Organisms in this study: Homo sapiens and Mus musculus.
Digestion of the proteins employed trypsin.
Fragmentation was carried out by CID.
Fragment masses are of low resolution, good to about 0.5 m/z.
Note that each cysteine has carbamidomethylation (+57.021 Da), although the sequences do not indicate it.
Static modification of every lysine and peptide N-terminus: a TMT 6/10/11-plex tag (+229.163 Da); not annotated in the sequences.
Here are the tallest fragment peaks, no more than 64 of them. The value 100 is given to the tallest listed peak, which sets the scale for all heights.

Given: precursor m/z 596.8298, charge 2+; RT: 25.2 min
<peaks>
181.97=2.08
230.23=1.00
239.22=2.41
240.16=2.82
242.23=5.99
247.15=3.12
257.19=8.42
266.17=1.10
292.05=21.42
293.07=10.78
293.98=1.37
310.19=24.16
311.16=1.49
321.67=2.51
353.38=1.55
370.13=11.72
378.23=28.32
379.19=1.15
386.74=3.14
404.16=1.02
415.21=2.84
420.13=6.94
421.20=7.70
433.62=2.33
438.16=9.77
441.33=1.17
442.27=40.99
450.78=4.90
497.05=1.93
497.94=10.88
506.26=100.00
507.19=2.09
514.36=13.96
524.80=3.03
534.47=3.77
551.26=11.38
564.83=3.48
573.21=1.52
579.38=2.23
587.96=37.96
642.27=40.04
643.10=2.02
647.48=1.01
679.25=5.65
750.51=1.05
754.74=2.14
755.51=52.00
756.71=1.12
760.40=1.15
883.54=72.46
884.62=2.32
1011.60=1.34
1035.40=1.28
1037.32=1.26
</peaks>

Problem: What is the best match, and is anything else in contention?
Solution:
#1 ANVQLQQY 0.99

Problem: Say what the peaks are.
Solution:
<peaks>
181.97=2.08 y1
230.23=1.00 unknown
239.22=2.41 unknown
240.16=2.82 unknown
242.23=5.99 unknown
247.15=3.12 unknown
257.19=8.42 unknown
266.17=1.10 unknown
292.05=21.42 y2-H2O
293.07=10.78 unknown
293.98=1.37 unknown
310.19=24.16 y2
311.16=1.49 unknown
321.67=2.51 unknown
353.38=1.55 unknown
370.13=11.72 unknown
378.23=28.32 unknown
379.19=1.15 unknown
386.74=3.14 unknown
404.16=1.02 unknown
415.21=2.84 b2
420.13=6.94 y3-H2O
421.20=7.70 y3-NH3
433.62=2.33 unknown
438.16=9.77 y3
441.33=1.17 unknown
442.27=40.99 unknown
450.78=4.90 unknown
497.05=1.93 unknown
497.94=10.88 unknown
506.26=100.00 unknown
507.19=2.09 unknown
514.36=13.96 b3
524.80=3.03 unknown
534.47=3.77 unknown
551.26=11.38 y4
564.83=3.48 unknown
573.21=1.52 unknown
579.38=2.23 unknown
587.96=37.96 precursor-H2O 2+
642.27=40.04 b4
643.10=2.02 b4 isotope
647.48=1.01 unknown
679.25=5.65 y5
750.51=1.05 unknown
754.74=2.14 unknown
755.51=52.00 b5
756.71=1.12 unknown
760.40=1.15 unknown
883.54=72.46 b6
884.62=2.32 b6 isotope
1011.60=1.34 b7
1035.40=1.28 unknown
1037.32=1.26 unknown
</peaks>

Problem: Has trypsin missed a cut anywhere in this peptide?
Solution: The peptide contains none.

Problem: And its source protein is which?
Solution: Spectrin alpha chain, erythrocytic 1 (Spta1, P08032, Mus musculus), residues 895 to 902.

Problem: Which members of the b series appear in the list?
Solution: b2, b3, b4, b5, b6 and b7.

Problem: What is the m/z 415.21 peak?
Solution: The identity of the m/z 415.21 peak is b2: the first 2 residues (AN), charge 1+.